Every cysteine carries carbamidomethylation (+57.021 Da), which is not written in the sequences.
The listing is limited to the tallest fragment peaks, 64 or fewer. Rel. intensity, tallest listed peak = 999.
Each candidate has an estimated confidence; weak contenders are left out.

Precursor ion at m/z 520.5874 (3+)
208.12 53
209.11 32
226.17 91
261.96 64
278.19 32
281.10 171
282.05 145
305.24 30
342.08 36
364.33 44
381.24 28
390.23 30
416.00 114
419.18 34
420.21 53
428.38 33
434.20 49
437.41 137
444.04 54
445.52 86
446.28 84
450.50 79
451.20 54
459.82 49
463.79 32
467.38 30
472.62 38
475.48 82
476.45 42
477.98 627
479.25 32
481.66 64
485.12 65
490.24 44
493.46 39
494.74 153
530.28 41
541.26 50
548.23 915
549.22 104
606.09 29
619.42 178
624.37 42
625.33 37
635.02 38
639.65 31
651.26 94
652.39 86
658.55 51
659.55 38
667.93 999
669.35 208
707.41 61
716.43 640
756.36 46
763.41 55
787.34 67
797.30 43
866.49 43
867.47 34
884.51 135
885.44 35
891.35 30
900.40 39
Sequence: KPPGSSDQSKPSCGK [secure]
Molecular formula: C63H106N20O24S
Error: -0.4 ppm
Share of listed intensity explained: 67%
Bond coverage: 10 of 14
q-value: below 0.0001
Taxon: Mus musculus
Measured neutral mass: 1558.740 Da
Annotation: {"208.12": "b2-H2O", "226.17": "b2", "305.24": "b3-H2O", "364.33": "y3", "437.41": "y8-H2O 2+", "451.20": "y4", "467.38": "b5", "477.98": "y14 3+", "494.74": "y9-H2O 2+", "530.28": "y5-H2O", "548.23": "y5", "549.22": "y5 M+1", "619.42": "y12 2+", "651.26": "b7-H2O", "667.93": "y13 2+", "669.35": "b7", "716.43": "y14 2+", "763.41": "y7", "797.30": "b8", "884.51": "b9", "885.44": "b9 M+1", "891.35": "y8"}

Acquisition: The study covers Mus musculus and Rattus norvegicus. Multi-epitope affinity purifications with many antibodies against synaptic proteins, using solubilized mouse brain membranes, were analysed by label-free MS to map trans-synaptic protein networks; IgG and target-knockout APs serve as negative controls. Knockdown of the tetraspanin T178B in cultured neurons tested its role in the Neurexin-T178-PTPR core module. Conditions of this sample: material: brain membrane fraction; treatment: affinity purification with anti-NRX1A; method: Orbitrap Elite, CID top10. Protein cleavage by trypsin. Fragments were measured at unit resolution, so match them within 0.5 m/z.